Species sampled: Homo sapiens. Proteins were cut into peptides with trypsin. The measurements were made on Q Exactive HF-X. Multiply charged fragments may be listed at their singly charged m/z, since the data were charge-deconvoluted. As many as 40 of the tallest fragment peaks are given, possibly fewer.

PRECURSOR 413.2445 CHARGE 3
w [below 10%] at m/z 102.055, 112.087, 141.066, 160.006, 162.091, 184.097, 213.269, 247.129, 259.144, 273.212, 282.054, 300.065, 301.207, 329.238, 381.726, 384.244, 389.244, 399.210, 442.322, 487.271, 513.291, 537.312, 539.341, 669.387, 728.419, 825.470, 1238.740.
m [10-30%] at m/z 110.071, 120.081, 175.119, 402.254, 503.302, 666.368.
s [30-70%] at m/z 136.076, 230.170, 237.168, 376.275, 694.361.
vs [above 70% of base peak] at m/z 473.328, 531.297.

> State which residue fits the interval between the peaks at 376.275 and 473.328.
Gap of 97.053 observed, consistent with residue mass 97.053 for proline (P).

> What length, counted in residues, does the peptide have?
7 amino acid residues.

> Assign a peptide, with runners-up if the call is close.
[+229.1629]-ATEYAPK[+229.1629]
Match confidence: 0.98

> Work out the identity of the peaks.
imm. E 102.055, imm. Y 136.076, tag ion 230.170, y2 2+ 237.168, a1 273.212, b1 301.207, y1 376.275, b2-H2O 384.244, b2 402.254, y2 473.328, a3 503.302, b3-H2O 513.291, b3 531.297, a4 666.368, b4 694.361

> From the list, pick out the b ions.
b1, b2, b3 and b4.

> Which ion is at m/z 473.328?
At m/z 473.328 the ion is y2, which denotes the last 2 residues (PK), charge 1+.